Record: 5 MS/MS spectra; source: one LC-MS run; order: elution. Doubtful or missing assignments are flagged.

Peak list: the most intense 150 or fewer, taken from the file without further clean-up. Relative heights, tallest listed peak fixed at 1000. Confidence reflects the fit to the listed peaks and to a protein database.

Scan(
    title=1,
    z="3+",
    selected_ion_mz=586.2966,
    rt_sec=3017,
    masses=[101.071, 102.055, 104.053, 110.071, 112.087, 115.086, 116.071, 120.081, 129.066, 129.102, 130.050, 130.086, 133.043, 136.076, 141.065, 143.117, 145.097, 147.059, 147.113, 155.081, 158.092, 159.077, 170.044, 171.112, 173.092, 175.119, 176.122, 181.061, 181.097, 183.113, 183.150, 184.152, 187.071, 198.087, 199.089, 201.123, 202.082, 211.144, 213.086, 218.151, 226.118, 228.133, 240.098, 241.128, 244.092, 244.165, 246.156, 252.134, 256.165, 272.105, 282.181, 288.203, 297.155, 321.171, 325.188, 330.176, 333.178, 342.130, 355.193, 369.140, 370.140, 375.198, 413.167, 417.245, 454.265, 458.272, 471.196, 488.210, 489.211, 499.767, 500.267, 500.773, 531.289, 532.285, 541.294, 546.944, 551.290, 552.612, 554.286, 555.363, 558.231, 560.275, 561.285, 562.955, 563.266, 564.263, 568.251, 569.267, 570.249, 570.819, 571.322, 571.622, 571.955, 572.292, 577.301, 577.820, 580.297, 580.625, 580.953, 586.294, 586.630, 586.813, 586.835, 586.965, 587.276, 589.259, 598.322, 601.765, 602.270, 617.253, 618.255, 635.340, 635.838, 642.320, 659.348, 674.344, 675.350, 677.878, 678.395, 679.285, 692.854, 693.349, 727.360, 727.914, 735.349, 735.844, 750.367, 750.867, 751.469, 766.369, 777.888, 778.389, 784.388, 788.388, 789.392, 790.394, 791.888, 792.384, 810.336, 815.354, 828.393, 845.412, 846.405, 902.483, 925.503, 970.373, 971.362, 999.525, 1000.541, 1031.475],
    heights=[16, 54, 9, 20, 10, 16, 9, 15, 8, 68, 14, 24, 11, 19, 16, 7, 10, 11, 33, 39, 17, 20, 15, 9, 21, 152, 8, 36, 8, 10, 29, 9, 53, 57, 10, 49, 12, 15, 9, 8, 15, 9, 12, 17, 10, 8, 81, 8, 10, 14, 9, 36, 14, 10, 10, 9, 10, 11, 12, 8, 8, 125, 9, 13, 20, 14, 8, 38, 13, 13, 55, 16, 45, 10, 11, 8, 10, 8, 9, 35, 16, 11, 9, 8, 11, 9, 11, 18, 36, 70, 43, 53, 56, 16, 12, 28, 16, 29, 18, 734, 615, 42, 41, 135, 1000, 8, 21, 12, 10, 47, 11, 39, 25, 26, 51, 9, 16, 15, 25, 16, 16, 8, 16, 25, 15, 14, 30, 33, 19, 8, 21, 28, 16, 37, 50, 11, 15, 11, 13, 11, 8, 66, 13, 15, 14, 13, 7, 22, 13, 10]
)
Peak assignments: 175.119: y1 +R; 288.203: y2 +I; 555.363: y5 +PLG; 570.819: y10^2; 635.340: y11^2 +E; 692.854: y12^2 +D; 750.367: y13^2 +D; 552.612: y14^3 +R; 488.210: b4; 617.253: b5 +E; 815.354: b7 +PT; 601.765: b10^2 +C[Carbamidomethyl]GR[Methyl]; 735.349: b13^2 +PLG; 791.888: b14^2 +I; 158.092: y1-17; 925.503: y8-17; 241.128: b2-17; 589.259: a5; 580.297: parent-18^3; 580.625: parent-17^3; 586.294: parent^3; 342.130: int DEP; 102.055: imm(E); 112.087: imm(R-17); 133.043: imm(C(cam)); 176.122: y1 M+1; 489.211: b4 M+1; 571.322: y10^2 M+1; 586.630: parent^3 M+1; 586.965: parent^3 M+2; 602.270: b10^2 M+1; 618.255: b5 M+1; 635.838: y11^2 M+1; 735.844: b13^2 M+1; 750.867: y13^2 M+1; 792.384: b14^2 M+1
ID: TRDDEPTC[Carbamidomethyl]GR[Methyl]PLGIR - 90%

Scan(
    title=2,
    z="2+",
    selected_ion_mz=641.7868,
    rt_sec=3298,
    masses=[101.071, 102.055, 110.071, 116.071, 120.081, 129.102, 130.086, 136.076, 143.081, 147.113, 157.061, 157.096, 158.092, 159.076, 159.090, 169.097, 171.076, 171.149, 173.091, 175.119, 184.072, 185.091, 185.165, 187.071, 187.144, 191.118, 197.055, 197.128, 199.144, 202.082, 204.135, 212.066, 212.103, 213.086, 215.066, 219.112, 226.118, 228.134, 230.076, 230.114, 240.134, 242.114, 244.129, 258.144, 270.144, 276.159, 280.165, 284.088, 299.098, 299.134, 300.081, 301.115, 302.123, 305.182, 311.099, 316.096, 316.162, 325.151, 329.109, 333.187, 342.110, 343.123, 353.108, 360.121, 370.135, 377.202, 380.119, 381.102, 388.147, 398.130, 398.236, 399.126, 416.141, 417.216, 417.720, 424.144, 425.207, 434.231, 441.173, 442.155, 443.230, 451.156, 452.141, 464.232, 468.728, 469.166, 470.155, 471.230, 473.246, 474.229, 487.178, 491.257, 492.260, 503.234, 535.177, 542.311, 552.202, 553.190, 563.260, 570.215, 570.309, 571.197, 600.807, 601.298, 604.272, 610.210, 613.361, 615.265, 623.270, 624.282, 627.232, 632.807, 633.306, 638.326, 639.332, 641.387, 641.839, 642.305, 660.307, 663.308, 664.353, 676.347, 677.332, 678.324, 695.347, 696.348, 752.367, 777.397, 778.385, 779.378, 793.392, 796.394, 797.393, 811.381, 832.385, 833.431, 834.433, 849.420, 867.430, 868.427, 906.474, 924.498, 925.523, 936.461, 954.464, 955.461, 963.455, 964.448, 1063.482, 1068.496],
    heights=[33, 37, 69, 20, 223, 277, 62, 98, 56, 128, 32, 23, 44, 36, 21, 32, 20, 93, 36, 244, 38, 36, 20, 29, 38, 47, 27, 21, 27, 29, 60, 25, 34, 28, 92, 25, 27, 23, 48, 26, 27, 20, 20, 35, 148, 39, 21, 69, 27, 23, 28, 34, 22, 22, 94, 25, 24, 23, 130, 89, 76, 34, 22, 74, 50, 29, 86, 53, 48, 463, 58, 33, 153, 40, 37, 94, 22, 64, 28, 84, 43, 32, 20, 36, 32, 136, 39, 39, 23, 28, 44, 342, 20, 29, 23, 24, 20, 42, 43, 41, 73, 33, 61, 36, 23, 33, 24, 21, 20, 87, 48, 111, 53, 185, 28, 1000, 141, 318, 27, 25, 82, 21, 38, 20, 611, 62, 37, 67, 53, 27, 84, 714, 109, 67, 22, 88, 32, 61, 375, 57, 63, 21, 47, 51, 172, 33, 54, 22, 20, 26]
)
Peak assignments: 175.119: y1 +R; 333.187: y3 +GT; 434.231: y4 +T; 491.257: y5 +G; 638.326: y6 +F; 695.347: y7 +G; 796.394: y8 +T; 867.430: y9 +A; 954.464: y10 +S; 1068.496: y11 +N; 215.066: b2 +[Formyl]-AD; 329.109: b3 +N; 416.141: b4 +S; 487.178: b5 +A; 158.092: y1-17; 316.162: y3-17; 473.246: y5-18; 474.229: y5-17; 677.332: y7-18; 678.324: y7-17; 778.385: y8-18; 849.420: y9-18; 936.461: y10-18; 468.728: y10-18^2; 197.055: b2-18; 311.099: b3-18; 398.130: b4-18; 469.166: b5-18; 470.155: b5-17; 570.215: b6-18; 571.197: b6-17; 627.232: b7-18; 187.071: a2; 301.115: a3; 388.147: a4; 159.076: int SA; 173.091: int AT; 184.072: int NS-18; 202.082: int NS; 212.103: int ATG-18; 230.076: int DN; 230.114: int ATG; 120.081: imm(F); 492.260: y5 M+1; 639.332: y6 M+1; 696.348: y7 M+1; 797.393: y8 M+1; 868.427: y9 M+1; 955.461: y10 M+1
ID: [Formyl]-ADNSATGFGTGTR - 85% / something unlisted - 15%

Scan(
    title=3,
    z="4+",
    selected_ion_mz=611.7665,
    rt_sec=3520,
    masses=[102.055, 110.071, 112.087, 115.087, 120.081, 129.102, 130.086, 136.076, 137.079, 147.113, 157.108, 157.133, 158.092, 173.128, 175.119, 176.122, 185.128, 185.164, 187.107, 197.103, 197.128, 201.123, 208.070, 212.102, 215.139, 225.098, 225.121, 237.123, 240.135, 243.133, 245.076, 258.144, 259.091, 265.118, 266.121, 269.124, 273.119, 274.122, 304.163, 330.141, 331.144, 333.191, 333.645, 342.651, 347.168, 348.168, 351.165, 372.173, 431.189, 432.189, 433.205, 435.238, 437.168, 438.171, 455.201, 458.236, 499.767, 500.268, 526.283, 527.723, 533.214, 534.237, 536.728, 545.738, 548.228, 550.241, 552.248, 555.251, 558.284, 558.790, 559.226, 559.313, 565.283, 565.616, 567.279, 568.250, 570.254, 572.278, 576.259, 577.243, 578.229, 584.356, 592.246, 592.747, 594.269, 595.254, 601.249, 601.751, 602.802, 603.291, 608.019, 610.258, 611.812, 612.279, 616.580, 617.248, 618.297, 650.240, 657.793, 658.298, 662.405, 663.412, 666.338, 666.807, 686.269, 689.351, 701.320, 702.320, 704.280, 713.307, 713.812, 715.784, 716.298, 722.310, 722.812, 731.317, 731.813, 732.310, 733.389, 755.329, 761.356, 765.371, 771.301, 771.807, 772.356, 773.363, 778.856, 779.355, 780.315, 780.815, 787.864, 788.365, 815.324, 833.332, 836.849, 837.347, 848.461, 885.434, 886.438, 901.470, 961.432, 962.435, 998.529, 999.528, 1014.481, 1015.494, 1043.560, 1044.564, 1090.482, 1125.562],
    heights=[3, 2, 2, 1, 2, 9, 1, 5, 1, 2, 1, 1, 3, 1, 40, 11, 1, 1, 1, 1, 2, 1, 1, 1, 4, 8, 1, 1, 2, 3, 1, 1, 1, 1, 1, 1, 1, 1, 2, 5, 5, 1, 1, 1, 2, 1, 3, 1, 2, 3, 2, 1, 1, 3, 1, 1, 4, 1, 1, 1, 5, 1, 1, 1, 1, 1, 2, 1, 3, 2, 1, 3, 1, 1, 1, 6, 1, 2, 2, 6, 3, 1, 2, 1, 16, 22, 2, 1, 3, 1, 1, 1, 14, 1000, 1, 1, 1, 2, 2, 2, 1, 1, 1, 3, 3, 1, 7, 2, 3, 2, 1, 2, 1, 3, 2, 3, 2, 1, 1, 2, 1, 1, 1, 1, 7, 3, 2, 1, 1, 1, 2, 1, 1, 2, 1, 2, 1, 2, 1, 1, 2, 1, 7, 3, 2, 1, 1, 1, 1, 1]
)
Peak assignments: 175.119: y1 +R; 304.163: y2 +E; 433.205: y3 +E; 548.228: y4 +D; 715.784: y11^2; 780.315: y12^2 +E; 836.849: y13^2 +L; 458.236: b5; 572.278: b6 +N; 701.320: b7 +E; 351.165: b7^2; 772.356: b8 +A; 885.434: b9 +L; 1014.481: b10 +E; 157.108: y1-18; 158.092: y1-17; 617.248: y5-18; 704.280: y6-98; 833.332: y7-98; 961.432: y8-98; 1090.482: y9-98; 545.738: y9-98^2; 650.240: y10-18^2; 666.807: y11-98^2; 731.317: y12-98^2; 771.301: y12-18^2; 787.864: y13-98^2; 555.251: b6-17; 342.651: b7-17^2; 755.329: b8-17; 273.119: int GQS; 330.141: int QSN; 372.173: int ELE; 500.268: int LEEK; 102.055: imm(E); 112.087: imm(R-17); 176.122: y1 M+1; 702.320: b7 M+1; 731.813: y12-98^2 M+1; 732.310: y12-98^2 M+2; 771.807: y12-18^2 M+1; 773.363: b8 M+1; 780.815: y12^2 M+1; 788.365: y13-98^2 M+1; 837.347: y13^2 M+1; 886.438: b9 M+1; 962.435: y8-98 M+1
ID: KGGQSNEALELEEKES[Phospho]SDEER - 55% / KGGQSNEALELEEKESS[Phospho]DEER - 45%

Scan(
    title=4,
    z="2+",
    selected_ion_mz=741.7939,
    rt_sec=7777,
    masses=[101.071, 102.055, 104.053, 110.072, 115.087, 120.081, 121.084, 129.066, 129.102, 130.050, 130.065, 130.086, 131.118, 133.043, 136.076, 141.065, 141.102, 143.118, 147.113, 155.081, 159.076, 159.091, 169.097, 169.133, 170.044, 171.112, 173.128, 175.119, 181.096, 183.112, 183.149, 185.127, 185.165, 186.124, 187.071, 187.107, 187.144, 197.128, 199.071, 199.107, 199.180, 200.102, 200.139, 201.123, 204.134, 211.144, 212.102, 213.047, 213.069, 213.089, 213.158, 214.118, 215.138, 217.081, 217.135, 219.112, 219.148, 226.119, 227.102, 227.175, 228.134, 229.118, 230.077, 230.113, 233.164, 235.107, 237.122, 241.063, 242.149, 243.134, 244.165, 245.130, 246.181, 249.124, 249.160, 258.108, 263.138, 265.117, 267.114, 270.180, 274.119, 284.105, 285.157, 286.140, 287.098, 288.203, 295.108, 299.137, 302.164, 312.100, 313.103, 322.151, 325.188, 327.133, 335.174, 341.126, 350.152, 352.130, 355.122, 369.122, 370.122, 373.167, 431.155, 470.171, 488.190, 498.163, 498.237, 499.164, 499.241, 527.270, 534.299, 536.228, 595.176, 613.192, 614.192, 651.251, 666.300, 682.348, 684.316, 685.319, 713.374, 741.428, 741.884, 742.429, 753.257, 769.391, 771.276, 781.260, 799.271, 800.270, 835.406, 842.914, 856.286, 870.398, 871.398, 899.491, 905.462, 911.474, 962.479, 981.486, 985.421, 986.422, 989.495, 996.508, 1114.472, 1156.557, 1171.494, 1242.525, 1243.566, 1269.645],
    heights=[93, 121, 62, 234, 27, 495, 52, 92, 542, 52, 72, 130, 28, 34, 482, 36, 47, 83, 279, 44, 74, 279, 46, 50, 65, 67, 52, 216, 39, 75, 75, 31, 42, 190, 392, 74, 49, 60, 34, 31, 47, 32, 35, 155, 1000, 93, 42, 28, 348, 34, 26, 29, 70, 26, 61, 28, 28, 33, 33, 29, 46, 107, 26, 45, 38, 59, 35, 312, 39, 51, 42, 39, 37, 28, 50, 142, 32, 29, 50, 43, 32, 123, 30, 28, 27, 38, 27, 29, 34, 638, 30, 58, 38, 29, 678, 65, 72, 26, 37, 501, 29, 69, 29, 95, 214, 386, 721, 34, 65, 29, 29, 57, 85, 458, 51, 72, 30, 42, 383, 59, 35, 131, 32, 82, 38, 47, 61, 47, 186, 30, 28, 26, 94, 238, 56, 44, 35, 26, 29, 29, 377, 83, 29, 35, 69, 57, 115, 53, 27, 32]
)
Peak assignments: 147.113: y1 +K; 204.134: y2 +G; 335.174: y3 +M; 498.237: y4 +Y; 684.316: y5 +W; 870.398: y6 +W; 985.421: y7 +D; 1114.472: y8 +E; 1171.494: y9 +G; 1242.525: y10 +A; 241.063: b2 +C[Pyro-carbamidomethyl]P; 312.100: b3 +A; 369.122: b4 +G; 498.163: b5 +E; 613.192: b6 +D; 799.271: b7 +W; 129.102: y1-18; 130.086: y1-17; 186.124: y2-18; 187.107: y2-17; 595.176: b6-18; 781.260: b7-18; 213.069: a2; 284.105: a3; 341.126: a4; 470.171: a5; 771.276: a7; 101.071: int AG-28; 129.066: int AG; 141.102: int PA-28; 159.076: int GE-28; 169.097: int PA; 187.071: int GE; 226.119: int PAG; 258.108: int AGE; 350.152: int WY; 352.130: int YMG; 373.167: int WW; 431.155: int EDW; 488.190: int DWW; 536.228: int WWY; 651.251: int DWWY; 102.055: imm(E); 104.053: imm(M); 136.076: imm(Y); 159.091: imm(W); 313.103: b3 M+1; 370.122: b4 M+1; 499.164: b5 M+1; 499.241: y4 M+1; 614.192: b6 M+1; 685.319: y5 M+1; 800.270: b7 M+1; 871.398: y6 M+1; 986.422: y7 M+1
ID: C[Pyro-carbamidomethyl]PAGEDWWYMGK - 75% / something unlisted - 25%

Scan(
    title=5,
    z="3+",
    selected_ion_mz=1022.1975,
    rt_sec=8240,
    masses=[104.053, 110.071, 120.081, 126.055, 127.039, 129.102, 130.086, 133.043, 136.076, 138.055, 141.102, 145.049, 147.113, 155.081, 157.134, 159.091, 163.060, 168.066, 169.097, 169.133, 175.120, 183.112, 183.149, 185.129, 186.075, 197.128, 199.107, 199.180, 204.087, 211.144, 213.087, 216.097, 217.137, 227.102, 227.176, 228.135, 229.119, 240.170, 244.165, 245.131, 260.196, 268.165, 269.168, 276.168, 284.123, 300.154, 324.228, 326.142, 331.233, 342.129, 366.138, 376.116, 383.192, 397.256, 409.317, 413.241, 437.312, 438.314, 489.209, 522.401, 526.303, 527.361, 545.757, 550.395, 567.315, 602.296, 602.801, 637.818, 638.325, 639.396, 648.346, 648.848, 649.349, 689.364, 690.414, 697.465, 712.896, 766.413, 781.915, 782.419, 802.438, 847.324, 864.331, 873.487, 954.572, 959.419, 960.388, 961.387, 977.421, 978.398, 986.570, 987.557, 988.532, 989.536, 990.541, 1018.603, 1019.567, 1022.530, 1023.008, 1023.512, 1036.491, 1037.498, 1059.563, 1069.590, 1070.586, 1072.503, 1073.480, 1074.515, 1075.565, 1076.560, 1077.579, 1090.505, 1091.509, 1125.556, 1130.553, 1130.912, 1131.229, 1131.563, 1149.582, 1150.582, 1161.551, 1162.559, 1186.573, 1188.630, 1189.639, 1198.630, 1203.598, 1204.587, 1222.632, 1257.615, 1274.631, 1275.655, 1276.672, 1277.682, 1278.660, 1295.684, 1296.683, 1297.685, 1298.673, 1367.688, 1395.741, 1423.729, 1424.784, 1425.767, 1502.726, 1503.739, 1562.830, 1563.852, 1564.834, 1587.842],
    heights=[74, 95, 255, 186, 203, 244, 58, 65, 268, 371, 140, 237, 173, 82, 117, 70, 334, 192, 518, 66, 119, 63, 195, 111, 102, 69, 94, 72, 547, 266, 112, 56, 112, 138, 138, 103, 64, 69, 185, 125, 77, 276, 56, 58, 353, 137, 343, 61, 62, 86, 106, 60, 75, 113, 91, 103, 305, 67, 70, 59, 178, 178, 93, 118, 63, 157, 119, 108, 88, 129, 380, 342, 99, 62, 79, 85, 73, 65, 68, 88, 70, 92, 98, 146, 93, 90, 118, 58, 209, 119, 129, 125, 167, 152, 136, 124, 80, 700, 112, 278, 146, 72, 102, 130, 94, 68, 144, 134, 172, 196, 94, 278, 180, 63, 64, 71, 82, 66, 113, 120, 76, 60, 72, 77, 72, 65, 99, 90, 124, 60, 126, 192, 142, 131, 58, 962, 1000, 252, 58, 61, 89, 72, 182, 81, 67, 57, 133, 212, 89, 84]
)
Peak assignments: 147.113: y1 +K; 260.196: y2 +I; 397.256: y3 +H; 526.303: y4 +E; 954.572: y8; 1069.590: y9 +D; 1198.630: y10 +E; 1295.684: y11 +P; 648.346: y11^2; 1562.830: y14 +PAV; 781.915: y14^2; 228.135: b2 +LN; 864.331: b8; 977.421: b9 +I; 1090.505: b10 +I; 1203.598: b11 +I; 1274.631: b12 +A; 1502.726: b14 +ID; 129.102: y1-18; 130.086: y1-17; 1278.660: y11-17; 689.364: y12-17^2; 959.419: b9-18; 960.388: b9-17; 1072.503: b10-18; 1073.480: b10-17; 1186.573: b11-17; 1257.615: b12-17; 268.165: int PAV; 284.123: int DPA; 300.154: int AID; 342.129: int PED; 383.192: int DPAV; 413.241: int IAID; 110.071: imm(H); 136.076: imm(Y); 269.168: int PAV M+1; 648.848: y11^2 M+1; 649.349: y11^2 M+2; 782.419: y14^2 M+1; 961.387: b9-17 M+1; 1070.586: y9 M+1; 1091.509: b10 M+1; 1296.683: y11 M+1; 1297.685: y11 M+2; 1503.739: b14 M+1
ID: LNGN[Deamidated]GYEDIIIAIDPAVPEDTTIIEHIK - 80% / LN[Deamidated]GNGYEDIIIAIDPAVPEDTTIIEHIK - 10%

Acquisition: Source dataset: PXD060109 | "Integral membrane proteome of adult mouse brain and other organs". The sample comes from Mus musculus. Sample conditions: genotype: wild type; material: intestine; extract: integral membrane fraction (carbonate-extracted); time: adult. The digestion used trypsin.